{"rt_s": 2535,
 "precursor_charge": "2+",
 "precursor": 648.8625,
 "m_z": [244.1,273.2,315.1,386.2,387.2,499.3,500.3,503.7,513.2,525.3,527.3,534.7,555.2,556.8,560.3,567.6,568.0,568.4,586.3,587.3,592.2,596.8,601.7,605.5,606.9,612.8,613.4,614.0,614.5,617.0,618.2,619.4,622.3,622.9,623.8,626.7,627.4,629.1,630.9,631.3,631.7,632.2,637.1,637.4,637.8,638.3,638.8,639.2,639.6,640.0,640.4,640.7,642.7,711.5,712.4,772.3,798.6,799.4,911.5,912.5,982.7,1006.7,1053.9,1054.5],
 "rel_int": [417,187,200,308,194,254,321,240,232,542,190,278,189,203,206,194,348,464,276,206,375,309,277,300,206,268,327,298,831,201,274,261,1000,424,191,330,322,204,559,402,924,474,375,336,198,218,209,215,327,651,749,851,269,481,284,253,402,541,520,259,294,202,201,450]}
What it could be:
#1 SGQILSGEPIAPK	99%
Elemental formula: C57H97N15O19 | Monoisotopic mass: 1295.7085 Da | Mass error: +1.5 ppm | Intensity explained: 25% | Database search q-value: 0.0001 | Observed mass: 1295.710 Da
Fragment matches: y2 (244.1), y3 (315.1), y5 (525.3), y7 (711.5), y8 (798.6), y9 (911.5), y12++ (605.5), b3 (273.2), b4 (386.2), b5 (499.3), b6 (586.3), b8 (772.3), b10 (982.7), p-H2O++ (640.0), y7 isotope (712.4), y9 isotope (912.5)

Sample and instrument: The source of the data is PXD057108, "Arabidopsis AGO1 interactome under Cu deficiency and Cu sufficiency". The sample comes from Arabidopsis thaliana. Conditions of this sample: strain: Col-0; material: seedlings; time: 12 days growth; extract: Strep-Tactin affinity purification of TST-AGO1 complexes. The enzyme used for digestion was trypsin. Which instrument and fragmentation? Orbitrap Fusion and CID. Fragments were measured at unit resolution, so match them within 0.5 m/z.